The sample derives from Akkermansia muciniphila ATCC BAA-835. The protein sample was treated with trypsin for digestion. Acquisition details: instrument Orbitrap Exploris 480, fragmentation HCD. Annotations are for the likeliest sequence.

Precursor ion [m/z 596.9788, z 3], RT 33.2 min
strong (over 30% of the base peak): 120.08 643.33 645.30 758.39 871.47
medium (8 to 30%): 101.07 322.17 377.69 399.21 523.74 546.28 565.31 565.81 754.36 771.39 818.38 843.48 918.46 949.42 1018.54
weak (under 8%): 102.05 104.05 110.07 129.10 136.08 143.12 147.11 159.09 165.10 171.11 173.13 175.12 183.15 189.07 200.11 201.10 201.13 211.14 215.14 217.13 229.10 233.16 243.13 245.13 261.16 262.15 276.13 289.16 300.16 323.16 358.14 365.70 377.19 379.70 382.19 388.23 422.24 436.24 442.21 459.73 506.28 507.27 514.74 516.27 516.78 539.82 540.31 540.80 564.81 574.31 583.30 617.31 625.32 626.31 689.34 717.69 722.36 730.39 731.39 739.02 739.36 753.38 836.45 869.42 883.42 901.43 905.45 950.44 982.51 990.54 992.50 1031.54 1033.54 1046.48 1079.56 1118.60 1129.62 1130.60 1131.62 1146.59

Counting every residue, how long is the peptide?
The peptide is 14 residues long.

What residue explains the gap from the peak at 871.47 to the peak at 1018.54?
Peak-to-peak difference 147.07; matches phenylalanine (F), residue mass 147.07.

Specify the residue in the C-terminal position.
R (arginine).

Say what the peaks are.
immonium Q at 101.07, immonium E at 102.05, immonium M at 104.05, immonium H at 110.07, immonium F at 120.08, y1 at 175.12, y3++ at 200.11, int(EI-CO) at 215.14, int(LF-CO) at 233.16, int(EI) at 243.13, int(LF) at 261.16, y2 at 262.15, int(FQ) at 276.13, y5++ at 322.17, b5++ at 323.16, y6-H2O++ at 377.19, y6-NH3++ at 377.69, b6++ at 379.70, y3-NH3 at 382.19, y3 at 399.21, b7++ at 436.24, y7++ at 459.73, y8-H2O++ at 507.27, y4 at 546.28, a5 at 617.31, y5-H2O at 625.32, y5-NH3 at 626.31, y5 at 643.33, b5 at 645.30, a6 at 730.39, y6-H2O at 753.38, y6-NH3 at 754.36, b6 at 758.39, y6 at 771.39, a7 at 843.48, b7 at 871.47, y7-NH3 at 901.43, y7 at 918.46, a8 at 990.54, b8 at 1018.54, y8 at 1031.54, a9 at 1118.60, b9 at 1146.59

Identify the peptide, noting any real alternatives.
IRDMEILFQPFHSR (very high)
Probable second peptide in the scan: FPMEDWVGGR (2+), giving b2 at 245.13, y3 at 289.16, y4 at 388.23, y5 at 574.31, y6 at 689.34, y7 at 818.38, y8 at 949.42, y9 at 1046.48